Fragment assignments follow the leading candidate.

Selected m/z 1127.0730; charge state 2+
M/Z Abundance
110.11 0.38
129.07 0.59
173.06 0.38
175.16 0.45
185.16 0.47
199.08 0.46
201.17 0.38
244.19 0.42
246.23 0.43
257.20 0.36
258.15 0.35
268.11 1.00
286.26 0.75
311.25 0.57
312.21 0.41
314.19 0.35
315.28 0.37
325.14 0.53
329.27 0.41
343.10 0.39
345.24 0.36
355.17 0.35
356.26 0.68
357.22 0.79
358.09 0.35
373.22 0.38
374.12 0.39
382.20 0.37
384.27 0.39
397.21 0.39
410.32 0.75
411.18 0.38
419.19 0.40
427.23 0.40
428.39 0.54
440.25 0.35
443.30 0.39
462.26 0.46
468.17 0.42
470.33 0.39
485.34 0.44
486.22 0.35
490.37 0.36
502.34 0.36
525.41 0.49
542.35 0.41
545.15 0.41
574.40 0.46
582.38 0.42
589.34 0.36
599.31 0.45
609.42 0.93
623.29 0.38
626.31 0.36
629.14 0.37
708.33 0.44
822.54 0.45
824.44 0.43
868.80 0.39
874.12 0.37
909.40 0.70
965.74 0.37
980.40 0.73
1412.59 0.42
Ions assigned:
- 129.07: y1-H2O
- 173.06: b2
- 246.23: y2
- 268.11: b3-H2O
- 286.26: b3
- 357.22: b4
- 410.32: b5-H2O
- 428.39: b5
- 462.26: y4
- 542.35: b6
- 599.31: b7
- 609.42: y5
- 708.33: y6
- 822.54: y7
- 824.44: b9-NH3
- 909.40: y8
- 980.40: y9
- 1412.59: y13
Best candidate: ATLAANGLEGEVFASNVFSEVK [99%]
PTMs: none | Molecular formula: C100H157N25O34 | Monoisotopic mass: 2252.1325 Da | Error: -0.5 ppm | Matched intensity: 36% | Cleavages seen: 14 of 21 | Precursor neutral mass: 2252.131 Da | Order not fixed by the main ion series: A1-T2, L8-E9, G10-F13, S19-E20, V21-K22

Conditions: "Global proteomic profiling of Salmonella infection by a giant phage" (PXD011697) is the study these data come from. Source species: Salmonella phage SPN3US. Sample conditions: material: cells; medium: M9CA medium with glucose. The proteins had been digested by trypsin. Measured on Orbitrap Fusion Lumos. Expect fragment mass errors of up to 0.5 m/z.